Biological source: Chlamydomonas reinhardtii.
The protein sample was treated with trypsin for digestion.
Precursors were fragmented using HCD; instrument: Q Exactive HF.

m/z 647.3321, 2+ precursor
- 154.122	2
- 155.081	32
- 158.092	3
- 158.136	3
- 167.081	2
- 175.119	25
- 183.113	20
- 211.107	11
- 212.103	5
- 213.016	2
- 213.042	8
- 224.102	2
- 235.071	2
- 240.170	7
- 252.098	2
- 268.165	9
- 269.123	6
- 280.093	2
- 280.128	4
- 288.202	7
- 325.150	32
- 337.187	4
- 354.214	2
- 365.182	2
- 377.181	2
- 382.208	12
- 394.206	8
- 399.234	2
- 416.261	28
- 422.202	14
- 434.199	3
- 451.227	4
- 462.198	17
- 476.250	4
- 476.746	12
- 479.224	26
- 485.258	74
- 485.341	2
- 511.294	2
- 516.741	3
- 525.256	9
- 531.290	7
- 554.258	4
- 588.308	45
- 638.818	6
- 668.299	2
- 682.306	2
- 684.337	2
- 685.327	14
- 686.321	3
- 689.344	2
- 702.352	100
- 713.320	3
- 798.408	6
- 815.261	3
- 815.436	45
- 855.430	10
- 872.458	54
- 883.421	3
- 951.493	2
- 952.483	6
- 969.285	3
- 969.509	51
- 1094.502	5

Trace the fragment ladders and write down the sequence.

Neutral precursor mass: 1292.650 Da, from m/z 647.3321 at charge 2+.

y series, reading in from the C-terminus, initial value water plus a proton (19.018):
y1 175.119: +156.101 = R
y2 288.202: +113.083 = L/I
y3 416.261: +128.059 = Q
y4 531.290: +115.029 = D
y5 588.308: +57.018 = G
y6 702.352: +114.044 = N
y7 815.436: +113.084 = L/I
y8 872.458: +57.022 = G
y9 969.509: +97.051 = P
From the last y ion up to MH+: 324.15 = an open gap

Reading from the N-terminal end, the b series starts at a proton (1.007):
b ion 211.107: +210.100 = an open gap
b ion 325.150: +114.043 = N
b ion 422.202: +97.052 = P
b ion 479.224: +57.022 = G

The steps fix (210.100 Da)NPGLNGDQLR, where a mass stands for residues that they leave open. I and L are not distinguished.

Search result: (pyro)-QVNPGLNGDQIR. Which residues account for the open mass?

Gap 210.100 -> (pyro)-QV (210.100)
Whole peptide: calculated 1292.647 Da, measured 1292.650.

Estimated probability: 0.99
Interpreted peaks: 155.081: int. PG; 158.092: y1-NH3; 175.119: y1; 183.113: a2; 211.107: b2; 212.103: int. NP; 268.165: int. PGL; 269.123: int. NPG; 288.202: y2; 325.150: b3; 382.208: int. NPGL; 394.206: a4; 399.234: y3-NH3; 416.261: y3; 422.202: b4; 451.227: a5; 462.198: b5-NH3; 476.250: y9-H2O 2+; 476.746: y9-NH3 2+; 479.224: b5; 485.258: y9 2+; 531.290: y4; 554.258: int. PGLNGD; 588.308: y5; 638.818: precursor-NH3 2+; 684.337: y6-H2O; 685.327: y6-NH3; 702.352: y6; 798.408: y7-NH3; 815.436: y7; 855.430: y8-NH3; 872.458: y8; 951.493: y9-H2O; 952.483: y9-NH3; 969.509: y9